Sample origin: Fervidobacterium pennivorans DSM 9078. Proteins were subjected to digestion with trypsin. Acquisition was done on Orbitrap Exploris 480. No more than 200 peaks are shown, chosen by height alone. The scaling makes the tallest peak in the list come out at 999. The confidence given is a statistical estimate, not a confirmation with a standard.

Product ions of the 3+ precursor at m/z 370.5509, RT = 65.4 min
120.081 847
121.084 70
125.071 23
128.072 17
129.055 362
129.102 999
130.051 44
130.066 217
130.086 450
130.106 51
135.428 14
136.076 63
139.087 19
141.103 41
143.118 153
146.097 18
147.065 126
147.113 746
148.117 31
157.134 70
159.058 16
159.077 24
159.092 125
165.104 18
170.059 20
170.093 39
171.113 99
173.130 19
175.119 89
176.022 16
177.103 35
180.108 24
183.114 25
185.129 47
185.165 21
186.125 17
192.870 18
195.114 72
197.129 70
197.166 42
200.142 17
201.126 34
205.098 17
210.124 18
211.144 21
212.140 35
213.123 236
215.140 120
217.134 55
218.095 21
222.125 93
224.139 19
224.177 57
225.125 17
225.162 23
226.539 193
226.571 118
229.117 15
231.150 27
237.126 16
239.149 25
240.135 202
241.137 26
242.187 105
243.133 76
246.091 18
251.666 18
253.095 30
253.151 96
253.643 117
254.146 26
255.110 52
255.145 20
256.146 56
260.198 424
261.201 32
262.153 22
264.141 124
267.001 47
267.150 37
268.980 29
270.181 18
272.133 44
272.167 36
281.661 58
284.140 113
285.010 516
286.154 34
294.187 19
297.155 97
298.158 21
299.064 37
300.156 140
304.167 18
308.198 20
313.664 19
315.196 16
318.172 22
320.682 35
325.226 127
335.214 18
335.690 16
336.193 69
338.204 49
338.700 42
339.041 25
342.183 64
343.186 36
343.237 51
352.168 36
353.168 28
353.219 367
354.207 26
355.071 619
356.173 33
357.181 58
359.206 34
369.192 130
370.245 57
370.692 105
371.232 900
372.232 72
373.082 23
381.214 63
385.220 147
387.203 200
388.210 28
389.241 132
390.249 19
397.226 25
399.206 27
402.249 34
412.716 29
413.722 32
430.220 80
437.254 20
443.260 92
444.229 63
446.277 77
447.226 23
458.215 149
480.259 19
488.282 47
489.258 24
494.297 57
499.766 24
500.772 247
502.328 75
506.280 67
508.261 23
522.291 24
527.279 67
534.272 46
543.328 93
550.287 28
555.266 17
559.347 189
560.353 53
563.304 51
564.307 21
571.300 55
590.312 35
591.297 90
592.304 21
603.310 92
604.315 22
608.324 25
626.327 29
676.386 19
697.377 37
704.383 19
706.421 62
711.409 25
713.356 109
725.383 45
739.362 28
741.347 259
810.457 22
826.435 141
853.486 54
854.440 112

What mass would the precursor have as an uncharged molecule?
1108.631 Da, where the mass equals 3 times (m/z − 1.00728).

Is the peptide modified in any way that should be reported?
No reportable modification.

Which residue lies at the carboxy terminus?
Lysine, symbol K.

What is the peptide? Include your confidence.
{"QKFFGIELK": "99%"}

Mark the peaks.
b2-H2O(2+) (120.081), y1-H2O (129.102), y1-NH3 (130.086), y1 (147.113), y1 M+1 (148.117), b2-H2O (239.149), b2-NH3 (240.135), b2-NH3 M+1 (241.137), y2-H2O (242.187), y4(2+) (251.666), y2 (260.198), y2 M+1 (261.201), b4-H2O(2+) (267.150), int GIE (300.156), int FFG (352.168), y3-H2O (371.232), y3-H2O M+1 (372.232), b3-NH3 (387.203), b3-NH3 M+1 (388.210), y3 (389.241), int FGIE (447.226), int KFFG (480.259), y4 (502.328), b4-NH3 (534.272), y5 (559.347), y5 M+1 (560.353), b5-H2O (590.312), b5-NH3 (591.297), b5-NH3 M+1 (592.304), b5 (608.324), b6-NH3 (704.383), y6 (706.421), y7 (853.486)

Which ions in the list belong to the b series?
b5.

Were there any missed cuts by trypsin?
1; cleavage was missed after K2.

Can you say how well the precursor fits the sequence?
From the calculated m/z, 370.5500, an error of +2.5 ppm follows.

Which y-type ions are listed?
y1, y2, y3, y4, y5, y6 and y7.